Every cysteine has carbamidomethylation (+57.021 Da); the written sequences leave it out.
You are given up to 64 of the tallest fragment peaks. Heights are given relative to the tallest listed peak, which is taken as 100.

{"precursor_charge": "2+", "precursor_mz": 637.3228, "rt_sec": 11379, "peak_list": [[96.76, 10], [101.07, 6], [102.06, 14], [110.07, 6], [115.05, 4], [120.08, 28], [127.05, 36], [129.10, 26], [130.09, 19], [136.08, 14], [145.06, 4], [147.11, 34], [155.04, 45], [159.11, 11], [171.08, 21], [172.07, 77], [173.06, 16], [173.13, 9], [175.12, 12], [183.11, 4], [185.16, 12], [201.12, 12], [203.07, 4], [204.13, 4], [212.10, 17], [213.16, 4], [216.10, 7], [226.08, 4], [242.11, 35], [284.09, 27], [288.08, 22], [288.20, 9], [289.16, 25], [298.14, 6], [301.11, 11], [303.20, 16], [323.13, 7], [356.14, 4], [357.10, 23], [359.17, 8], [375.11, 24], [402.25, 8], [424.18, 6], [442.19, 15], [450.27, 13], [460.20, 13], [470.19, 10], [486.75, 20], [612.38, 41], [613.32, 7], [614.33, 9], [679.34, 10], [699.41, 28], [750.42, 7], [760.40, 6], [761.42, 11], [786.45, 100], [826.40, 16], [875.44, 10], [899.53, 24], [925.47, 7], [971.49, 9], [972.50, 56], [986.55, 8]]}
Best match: N[Deamidated]GDSLSSPIIGGR
Confidence: 95%
Mass error: +0.0 ppm
Bond coverage: 9 of 12
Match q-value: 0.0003
Precursor neutral mass: 1272.631 Da
Order not fixed by the main ion series: N1-G2, P8-I9
Ion assignments:
y1+ 175.12
y3+ 289.16
y4+ 402.25
y6+ 612.38
y7+ 699.41
y8+ 786.45
y9+ 899.53
y9++ 450.27
y10+ 986.55
b2+ 173.06
b3+ 288.08
b4+ 375.11
b2-H2O+ 155.04
b4-H2O+ 357.10
b5-H2O+ 470.19
a2+ 145.06

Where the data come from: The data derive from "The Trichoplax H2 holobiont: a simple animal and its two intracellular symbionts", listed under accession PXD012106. The analysed material came from Trichoplax sp. H2. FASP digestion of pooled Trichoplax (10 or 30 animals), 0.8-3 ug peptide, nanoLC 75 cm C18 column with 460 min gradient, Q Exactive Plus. The proteins were cleaved with trypsin. MS/MS fragmentation: HCD.